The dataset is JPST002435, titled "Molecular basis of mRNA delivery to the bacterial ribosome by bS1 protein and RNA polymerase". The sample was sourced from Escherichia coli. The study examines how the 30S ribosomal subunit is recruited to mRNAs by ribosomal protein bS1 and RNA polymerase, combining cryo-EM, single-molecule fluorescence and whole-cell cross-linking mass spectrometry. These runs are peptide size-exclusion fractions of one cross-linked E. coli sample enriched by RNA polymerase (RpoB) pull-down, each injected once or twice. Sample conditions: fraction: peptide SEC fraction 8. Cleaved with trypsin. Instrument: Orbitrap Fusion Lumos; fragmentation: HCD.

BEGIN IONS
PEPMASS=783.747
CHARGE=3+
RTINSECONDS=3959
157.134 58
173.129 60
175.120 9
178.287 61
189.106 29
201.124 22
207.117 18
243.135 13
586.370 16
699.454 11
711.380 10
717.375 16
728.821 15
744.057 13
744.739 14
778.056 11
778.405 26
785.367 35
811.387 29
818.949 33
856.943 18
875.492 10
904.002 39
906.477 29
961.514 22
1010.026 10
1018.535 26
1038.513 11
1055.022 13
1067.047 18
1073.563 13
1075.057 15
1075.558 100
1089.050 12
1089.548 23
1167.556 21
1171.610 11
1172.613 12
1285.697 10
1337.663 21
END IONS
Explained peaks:
175.120: y1
586.370: y5
699.454: y6
1171.610: y11
711.380: y13 2+
1075.057: y20 2+
201.124: b2
173.129: a2
1172.613: y11 isotope
Possible identities:
1. SINNDGITLHLNGADDLGLIQR: probable
Theoretical neutral mass: 2348.2084 Da; Bond coverage: 6 of 21; Protein: Peptidase B (pepB, P58473); Species: Escherichia coli; Peptide ends: one end was not made by the enzyme; Residues whose order the peaks leave open: S1-I2, N3-L9, H10-L11, N12-D16, G18-Q21